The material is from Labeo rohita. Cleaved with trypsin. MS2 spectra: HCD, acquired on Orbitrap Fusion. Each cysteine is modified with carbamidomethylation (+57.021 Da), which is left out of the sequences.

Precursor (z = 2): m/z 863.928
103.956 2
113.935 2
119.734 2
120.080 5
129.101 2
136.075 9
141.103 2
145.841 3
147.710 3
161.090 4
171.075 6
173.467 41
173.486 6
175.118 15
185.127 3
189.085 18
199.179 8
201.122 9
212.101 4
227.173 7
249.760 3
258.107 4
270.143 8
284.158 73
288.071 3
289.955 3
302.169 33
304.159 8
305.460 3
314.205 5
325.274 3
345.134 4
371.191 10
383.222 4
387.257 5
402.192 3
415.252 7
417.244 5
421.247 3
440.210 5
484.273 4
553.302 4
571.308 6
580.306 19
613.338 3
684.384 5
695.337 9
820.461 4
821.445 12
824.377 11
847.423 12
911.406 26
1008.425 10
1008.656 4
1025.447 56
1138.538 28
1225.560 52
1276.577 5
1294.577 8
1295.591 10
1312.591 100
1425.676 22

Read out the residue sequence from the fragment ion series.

The uncharged mass of the precursor at m/z 863.928 (2+) is 1725.841 Da.

From a start of water plus a proton (19.018), the y ions read from the C-terminal end:
y1 175.118: +156.100 = R
y2 304.159: +129.041 = E
y3 417.244: +113.085 = L/I
y4 580.306: +163.062 = Y
y5 695.337: +115.031 = D
y6 824.377: +129.040 = E
y7 911.406: +87.029 = S
y8 1025.447: +114.041 = N
y9 1138.538: +113.091 = L/I
y10 1225.560: +87.022 = S
y11 1312.591: +87.031 = S
y12 1425.676: +113.085 = L/I
Remainder from the last y ion to MH+: 301.17 = residues not identified by this step

b ions in order from the N-terminus, measured from a proton (1.007):
b2 189.085: +188.078 = perhaps G + M, or S + T (order unknown)
b3 302.169: +113.084 = L/I
b4 415.252: +113.083 = L/I

These steps get as far as <gap 188.078>LLSSLNSEDYLER, leaving the gaps open. Any L could be I.

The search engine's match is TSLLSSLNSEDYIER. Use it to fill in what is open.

188.078 Da is TS, whose residues add up to 188.080.
The peptide's calculated mass is 1725.842 Da.

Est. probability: 0.99
Fragment assignments: 1312.591: y11+, 284.158: b3-H2O+, 1025.447: y8+, 1225.560: y10+, 302.169: b3+, 1138.538: y9+, 911.406: y7+, 1425.676: y12+, 580.306: y4+, 189.085: b2+, 175.118: y1+, 824.377: y6+, 1295.591: y11-H2O+ isotope, 1008.425: y8-NH3+, 695.337: y5+, 201.122: int(SL), 136.075: immonium Y, 304.159: y2+, 1294.577: y11-H2O+, 199.179: int(LL-CO), 415.252: b4+, 227.173: int(LL), 171.075: b2-H2O+, 571.308: b6-H2O+, 314.205: int(SLL), 387.257: a4+, 684.384: b7-H2O+, 417.244: y3+, 484.273: b5-H2O+, 161.090: a2+